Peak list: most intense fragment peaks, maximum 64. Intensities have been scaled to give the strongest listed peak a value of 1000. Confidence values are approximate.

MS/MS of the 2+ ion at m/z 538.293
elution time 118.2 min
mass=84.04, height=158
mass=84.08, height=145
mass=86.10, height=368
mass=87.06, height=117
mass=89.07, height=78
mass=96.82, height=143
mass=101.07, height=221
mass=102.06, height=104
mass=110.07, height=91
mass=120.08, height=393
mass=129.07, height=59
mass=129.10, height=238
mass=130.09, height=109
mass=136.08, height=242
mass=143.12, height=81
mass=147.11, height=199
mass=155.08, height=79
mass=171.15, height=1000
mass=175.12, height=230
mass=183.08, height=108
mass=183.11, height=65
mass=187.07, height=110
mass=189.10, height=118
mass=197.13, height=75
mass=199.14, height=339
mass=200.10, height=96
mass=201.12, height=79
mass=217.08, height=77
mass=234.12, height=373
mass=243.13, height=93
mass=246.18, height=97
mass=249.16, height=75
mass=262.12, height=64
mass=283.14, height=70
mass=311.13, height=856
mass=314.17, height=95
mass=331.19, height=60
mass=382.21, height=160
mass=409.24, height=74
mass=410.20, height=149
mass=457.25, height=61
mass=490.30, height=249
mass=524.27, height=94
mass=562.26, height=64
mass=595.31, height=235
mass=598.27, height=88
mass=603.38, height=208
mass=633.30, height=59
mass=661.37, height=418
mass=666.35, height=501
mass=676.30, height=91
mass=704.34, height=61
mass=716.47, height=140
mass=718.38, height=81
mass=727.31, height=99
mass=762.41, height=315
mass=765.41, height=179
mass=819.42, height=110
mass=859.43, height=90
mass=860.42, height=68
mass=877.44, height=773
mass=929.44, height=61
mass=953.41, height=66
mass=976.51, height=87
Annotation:
175.12: y1
661.37: y5
331.19: y5 2+
762.41: y6
877.44: y7
976.51: y8
199.14: b2
314.17: b3
859.43: y7-H2O
860.42: y7-NH3
171.15: a2
84.04: immonium E-H2O
86.10: immonium L/I
102.06: immonium E
120.08: immonium F
Call: VVDTPEFIR - 99%
Modified residues: none | Elemental formula: C49H78N12O15 | Matched intensity: 39% | Bond coverage: 5 of 8 | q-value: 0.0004 | Neutral mass: 1074.571 Da | Order taken from the database: P5-I8

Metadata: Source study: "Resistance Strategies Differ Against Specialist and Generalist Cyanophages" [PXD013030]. Digestion protease: trypsin. The instrument in this experiment was Q Exactive; ions were fragmented by HCD.